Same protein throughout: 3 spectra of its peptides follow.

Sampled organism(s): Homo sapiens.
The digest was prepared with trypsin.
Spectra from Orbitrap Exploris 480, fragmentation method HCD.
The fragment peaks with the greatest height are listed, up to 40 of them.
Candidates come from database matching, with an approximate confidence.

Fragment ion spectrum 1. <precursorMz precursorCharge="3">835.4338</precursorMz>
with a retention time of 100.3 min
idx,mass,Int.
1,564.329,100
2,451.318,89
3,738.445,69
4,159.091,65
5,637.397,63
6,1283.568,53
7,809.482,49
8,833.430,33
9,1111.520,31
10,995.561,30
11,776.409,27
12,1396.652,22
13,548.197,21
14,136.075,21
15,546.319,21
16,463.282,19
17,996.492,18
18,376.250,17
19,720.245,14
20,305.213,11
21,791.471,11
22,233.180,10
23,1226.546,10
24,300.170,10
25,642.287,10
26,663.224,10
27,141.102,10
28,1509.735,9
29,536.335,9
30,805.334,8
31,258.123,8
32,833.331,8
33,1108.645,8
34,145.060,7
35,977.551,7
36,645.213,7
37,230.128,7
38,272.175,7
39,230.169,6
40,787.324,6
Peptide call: (+304.21)-ASTPN(+0.98)GYDN(+0.98)GIIWATWK(+304.21) - 98%
Assigned peaks: y1 +K(+304.21) 451.318, y2 +W 637.397, y3 +T 738.445, y4 +A 809.482, y5 +W 995.561, y6 +I 1108.645, b1 +(+304.21)-A 376.250, b2 +S 463.282, b3 +T 564.329, b5 +PN(+0.98) 776.409, b6 +G 833.430, b7 +Y 996.492, b8 +D 1111.520, b9 +N(+0.98) 1226.546, b10 +G 1283.568, b11 +I 1396.652, b12 +I 1509.735, y4-H2O 791.471, y5-H2O 977.551, b3-H2O 546.319, a3 536.335, int(WA-CO) 230.128, int(WA) 258.123, int(IW-CO) 272.175, int(IW) 300.170, int(PN(+0.98)GYD) 548.197, int(PN(+0.98)GYDN(+0.98)) 663.224, imm(Y) 136.075, imm(W) 159.091, cleaved tag 305.213

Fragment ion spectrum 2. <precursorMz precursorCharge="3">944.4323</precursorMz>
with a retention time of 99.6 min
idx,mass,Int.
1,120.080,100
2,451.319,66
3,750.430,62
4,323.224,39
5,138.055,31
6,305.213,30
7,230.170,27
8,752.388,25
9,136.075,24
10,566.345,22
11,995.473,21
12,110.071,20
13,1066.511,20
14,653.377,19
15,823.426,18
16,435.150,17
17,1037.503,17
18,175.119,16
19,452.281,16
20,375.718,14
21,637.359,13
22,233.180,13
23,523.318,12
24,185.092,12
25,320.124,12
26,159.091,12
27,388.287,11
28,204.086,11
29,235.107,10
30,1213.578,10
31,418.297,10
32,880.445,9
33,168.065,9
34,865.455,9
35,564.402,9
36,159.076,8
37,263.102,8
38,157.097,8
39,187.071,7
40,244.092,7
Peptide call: (+304.21)-FAGGDAGDAFDGFDFGDDPSDK(+304.21) - 99%
Assigned peaks: y1 +K(+304.21) 451.319, y2 +D 566.345, y3 +S 653.377, y4 +P 750.430, y4^2+ 375.718, y5 +D 865.455, y7 +GD 1037.503, b1 +(+304.21)-F 452.281, b2 +A 523.318, b4 +GG 637.359, b5 +D 752.388, b6 +A 823.426, b7 +G 880.445, b8 +D 995.473, b9 +A 1066.511, b10 +F 1213.578, int(PS-CO) 157.097, int(DA-CO) 159.076, int(PS) 185.092, int(DA) 187.071, int(FD-CO) 235.107, int(GDA) 244.092, int(FD) 263.102, int(FDG) 320.124, int(DGFD) 435.150, imm(F) 120.080, cleaved tag 305.213

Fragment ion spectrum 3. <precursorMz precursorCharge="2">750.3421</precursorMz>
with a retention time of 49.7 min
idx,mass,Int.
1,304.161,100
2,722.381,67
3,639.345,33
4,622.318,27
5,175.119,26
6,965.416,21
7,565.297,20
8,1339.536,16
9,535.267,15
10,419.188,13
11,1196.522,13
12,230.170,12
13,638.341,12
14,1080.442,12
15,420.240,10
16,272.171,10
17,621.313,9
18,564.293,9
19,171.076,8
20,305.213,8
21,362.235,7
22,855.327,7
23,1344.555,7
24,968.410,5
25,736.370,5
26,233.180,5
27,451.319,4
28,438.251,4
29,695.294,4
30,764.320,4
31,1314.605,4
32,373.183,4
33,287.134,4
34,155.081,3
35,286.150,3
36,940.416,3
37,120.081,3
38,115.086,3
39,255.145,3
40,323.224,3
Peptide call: (+304.21)-DN(+0.98)C(+57.02)C(+57.02)ILDER - 99%
Assigned peaks: y1 +R 175.119, y2 +E 304.161, y3 +D 419.188, y7 965.416, y8 +N(+0.98) 1080.442, b1 +(+304.21)-D 420.240, b2 +N(+0.98) 535.267, b3 +C(+57.02) 695.294, b4 +C(+57.02) 855.327, b5 +I 968.410, b7 +LD 1196.522, y2-H2O 286.150, y2-NH3 287.134, a5 940.416, cleaved tag 305.213

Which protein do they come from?
Fibrinogen gamma chain (FGG, P02679).

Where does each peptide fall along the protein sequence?
DNCCILDER (32-40), FAGGDAGDAFDGFDFGDDPSDK (307-328), ASTPNGYDNGIIWATWK (383-399).

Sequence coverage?
48 of 453 residues; coverage 11%.